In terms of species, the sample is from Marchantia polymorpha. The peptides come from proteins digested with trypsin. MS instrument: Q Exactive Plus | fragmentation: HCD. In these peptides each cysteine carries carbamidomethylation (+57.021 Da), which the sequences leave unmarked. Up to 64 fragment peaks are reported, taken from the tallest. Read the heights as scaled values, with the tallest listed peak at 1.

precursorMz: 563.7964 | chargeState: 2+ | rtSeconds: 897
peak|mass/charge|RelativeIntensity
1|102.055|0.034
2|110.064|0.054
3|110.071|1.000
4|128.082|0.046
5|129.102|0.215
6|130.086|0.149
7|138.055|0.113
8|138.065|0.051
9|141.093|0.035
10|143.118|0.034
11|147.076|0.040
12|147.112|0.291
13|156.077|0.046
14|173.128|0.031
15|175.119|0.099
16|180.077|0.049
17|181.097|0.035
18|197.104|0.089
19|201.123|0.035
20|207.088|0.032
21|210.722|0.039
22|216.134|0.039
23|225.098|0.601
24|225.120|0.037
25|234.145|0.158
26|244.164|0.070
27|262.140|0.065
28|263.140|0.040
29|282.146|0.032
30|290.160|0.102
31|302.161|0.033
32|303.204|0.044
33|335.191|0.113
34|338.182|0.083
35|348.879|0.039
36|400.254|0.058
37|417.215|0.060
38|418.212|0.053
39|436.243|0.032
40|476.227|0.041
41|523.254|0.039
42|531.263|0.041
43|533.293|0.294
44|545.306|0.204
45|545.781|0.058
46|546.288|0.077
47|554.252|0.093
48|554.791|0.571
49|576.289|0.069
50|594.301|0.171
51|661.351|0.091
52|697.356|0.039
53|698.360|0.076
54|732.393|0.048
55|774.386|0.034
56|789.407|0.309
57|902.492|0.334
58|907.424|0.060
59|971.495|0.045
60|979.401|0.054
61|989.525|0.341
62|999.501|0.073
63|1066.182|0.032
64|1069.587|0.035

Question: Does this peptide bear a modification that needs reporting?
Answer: None.

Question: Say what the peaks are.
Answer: immonium H = 110.071, y(1)-18 = 129.102, y(1)-17 = 130.086, y(1) = 147.112, internal SL-28 = 173.128, a(2) = 197.104, internal SL = 201.123, b(2)-18 = 207.088, y(2)-18 = 216.134, b(2) = 225.098, y(2) = 234.145, y(3) = 335.191, b(3) = 338.182, y(4) = 436.243, y(5) = 533.293, precursor-18^2+ = 554.791, b(7)-18 = 576.289, b(7) = 594.301, y(7) = 661.351, y(8) = 732.393, b(9)-18 = 774.386, y(9) = 789.407, y(10) = 902.492, y(11) = 989.525

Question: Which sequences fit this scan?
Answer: HSLGAGAPTTSK
Estimated probability: 99%
Alternative assignments: -

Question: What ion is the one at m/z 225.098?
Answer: What appears at m/z 225.098 is b(2), namely the first 2 residues (HS), charge 1+.

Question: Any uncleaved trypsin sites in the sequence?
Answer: Count: 0.